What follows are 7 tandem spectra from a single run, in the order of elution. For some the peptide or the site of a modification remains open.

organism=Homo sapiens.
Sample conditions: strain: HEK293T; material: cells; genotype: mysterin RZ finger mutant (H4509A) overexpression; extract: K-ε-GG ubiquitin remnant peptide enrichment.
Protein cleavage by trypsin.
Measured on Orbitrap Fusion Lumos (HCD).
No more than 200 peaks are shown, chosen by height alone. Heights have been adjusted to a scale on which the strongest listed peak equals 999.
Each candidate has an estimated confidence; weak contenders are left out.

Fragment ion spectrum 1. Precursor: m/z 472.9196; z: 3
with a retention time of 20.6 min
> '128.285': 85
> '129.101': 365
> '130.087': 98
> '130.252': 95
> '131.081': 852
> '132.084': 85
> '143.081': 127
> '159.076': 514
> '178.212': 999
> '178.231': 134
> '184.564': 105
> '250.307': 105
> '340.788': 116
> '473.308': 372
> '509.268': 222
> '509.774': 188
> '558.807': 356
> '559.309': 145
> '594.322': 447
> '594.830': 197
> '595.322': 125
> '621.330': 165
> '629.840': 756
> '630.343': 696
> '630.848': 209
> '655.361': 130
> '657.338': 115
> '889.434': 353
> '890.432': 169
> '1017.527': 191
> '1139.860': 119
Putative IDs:
* SAAAVKNEK(gg)EQK (fair)
* SAAAVK(gg)NEKEQK (speculative)
The fragments leave the site open.
Organism: Homo sapiens
Labelled peaks, taking the likeliest candidate: 131.081 = a2 | 629.840 = y10^2 | 630.343 = y10^2 M+1 | 159.076 = b2 | 594.322 = y9^2 | 129.101 = y1-H2O | 558.807 = y8^2 | 889.434 = y6 | 509.268 = y7^2 | 630.848 = y10^2 M+2 | 594.830 = y9^2 M+1 | 1017.527 = y7 | 509.774 = y7^2 M+1 | 890.432 = y6 M+1 | 621.330 = y10-NH3^2 | 559.309 = y8^2 M+1 | 143.081 = internal AA | 130.087 = y1-NH3 | 132.084 = a2 M+1

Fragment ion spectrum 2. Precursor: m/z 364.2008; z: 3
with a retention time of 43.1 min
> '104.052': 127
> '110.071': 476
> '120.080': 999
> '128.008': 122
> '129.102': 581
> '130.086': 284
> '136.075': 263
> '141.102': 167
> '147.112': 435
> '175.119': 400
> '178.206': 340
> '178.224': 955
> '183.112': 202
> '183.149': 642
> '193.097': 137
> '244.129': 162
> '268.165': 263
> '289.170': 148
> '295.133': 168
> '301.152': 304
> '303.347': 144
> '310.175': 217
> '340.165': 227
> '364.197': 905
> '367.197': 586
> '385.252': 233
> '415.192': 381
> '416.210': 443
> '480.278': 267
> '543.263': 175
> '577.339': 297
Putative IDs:
* K(gg)DGVPIGYK (firm)
PTMs: a diglycine remnant of ubiquitin on K1; Elemental formula: C49H79N13O15; Calculated mass: 1089.5819 Da; Organism: Homo sapiens; Order not fixed by the main ion series: K1-G3
Labelled peaks: 364.197 = p^3 | 367.197 = y3 | 129.102 = y1-H2O | 416.210 = y8-NH3^2 | 147.112 = y1 | 415.192 = b3 | 577.339 = y5 | 130.086 = y1-NH3 | 480.278 = y4 | 268.165 = internal PIG | 136.075 = immonium Y | 310.175 = y2 | 289.170 = y5^2

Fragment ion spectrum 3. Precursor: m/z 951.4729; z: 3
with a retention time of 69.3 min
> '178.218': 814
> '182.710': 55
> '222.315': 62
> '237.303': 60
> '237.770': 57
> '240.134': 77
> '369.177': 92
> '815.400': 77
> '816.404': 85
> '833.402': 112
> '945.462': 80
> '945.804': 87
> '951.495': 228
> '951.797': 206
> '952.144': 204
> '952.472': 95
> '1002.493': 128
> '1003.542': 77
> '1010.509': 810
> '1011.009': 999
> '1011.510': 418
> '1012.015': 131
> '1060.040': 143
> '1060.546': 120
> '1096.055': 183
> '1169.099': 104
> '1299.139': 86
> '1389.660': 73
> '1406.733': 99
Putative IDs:
* EKEEFAVPENSSVQQFKEEISK(gg)R (speculative)
* EKEEFAVPENSSVQQFK(gg)EEISKR (speculative)
The fragments leave the site open.
Labelled peaks, taking the likeliest candidate: 1011.009 = y16^2 M+1 | 1010.509 = y16^2 | 1011.510 = y16^2 M+2 | 1060.040 = y17^2 | 1012.015 = y16^2 M+3 | 1060.546 = y17^2 M+1 | 833.402 = b7 | 1169.099 = y19^2 | 1406.733 = y10 | 369.177 = b3-H2O | 945.804 = p-H2O^3 M+1 | 945.462 = p-H2O^3 | 815.400 = b7-H2O | 1003.542 = y7 | 240.134 = b2-H2O

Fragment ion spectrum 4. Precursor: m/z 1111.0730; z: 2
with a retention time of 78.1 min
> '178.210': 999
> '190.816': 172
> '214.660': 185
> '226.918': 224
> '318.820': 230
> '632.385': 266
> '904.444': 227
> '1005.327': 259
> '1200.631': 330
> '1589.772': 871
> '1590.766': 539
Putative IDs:
* YK(gg)LLPEYPGVLSDVQEEK (tentative)
Labelled peaks: 1589.772 = y14 | 1590.766 = y14 M+1 | 1200.631 = y11 | 632.385 = b4

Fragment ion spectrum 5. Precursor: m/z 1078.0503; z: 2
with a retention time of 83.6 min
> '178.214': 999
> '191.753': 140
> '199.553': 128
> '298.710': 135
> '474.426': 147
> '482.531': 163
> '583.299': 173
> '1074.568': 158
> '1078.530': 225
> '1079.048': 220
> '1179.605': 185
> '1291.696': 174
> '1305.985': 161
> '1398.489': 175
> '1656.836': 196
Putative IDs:
* LGGSLADSYLDEGFLLDK(gg)K (tentative)
* LGGSLADSYLDEGFLLDKK(gg) (speculative)
The fragments leave the site open.
Labelled peaks, taking the likeliest candidate: 1656.836 = y13 | 1291.696 = y10

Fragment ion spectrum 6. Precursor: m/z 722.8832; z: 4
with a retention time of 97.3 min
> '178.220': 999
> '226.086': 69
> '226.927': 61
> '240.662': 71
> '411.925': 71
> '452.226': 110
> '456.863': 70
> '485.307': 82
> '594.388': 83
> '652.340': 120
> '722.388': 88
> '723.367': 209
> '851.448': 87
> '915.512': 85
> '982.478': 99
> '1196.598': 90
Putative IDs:
* QNISPDKIPWSALK(gg)TLMAQSIYGGR (speculative)
* QNISPDK(gg)IPWSALKTLMAQSIYGGR (speculative)
The fragments leave the site open.
Labelled peaks, taking the likeliest candidate: 652.340 = y6 | 452.226 = y4 | 982.478 = y9 | 1196.598 = y11 | 851.448 = y8 | 226.086 = b2-NH3

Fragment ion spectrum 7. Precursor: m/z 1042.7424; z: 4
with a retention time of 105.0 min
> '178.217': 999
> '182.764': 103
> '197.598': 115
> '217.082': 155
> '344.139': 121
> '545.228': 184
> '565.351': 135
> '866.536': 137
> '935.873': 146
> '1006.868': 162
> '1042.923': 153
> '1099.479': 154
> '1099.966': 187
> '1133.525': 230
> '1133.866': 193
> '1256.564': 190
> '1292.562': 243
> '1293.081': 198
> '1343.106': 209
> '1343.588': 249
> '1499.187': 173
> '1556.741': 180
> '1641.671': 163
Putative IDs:
* TDEQALLSSILAK(gg)TASNIIDVSAADSQGMEQHEYM(ox)DR (speculative)
* TDEQALLSSILAK(gg)TASNIIDVSAADSQGM(ox)EQHEYMDR (speculative)
The fragments leave the site open.
Labelled peaks, taking the likeliest candidate: 1256.564 = y22^2 | 545.228 = b5 | 1499.187 = y26^2 | 1641.671 = y13 | 217.082 = b2 | 1099.479 = y19^2 | 935.873 = y16^2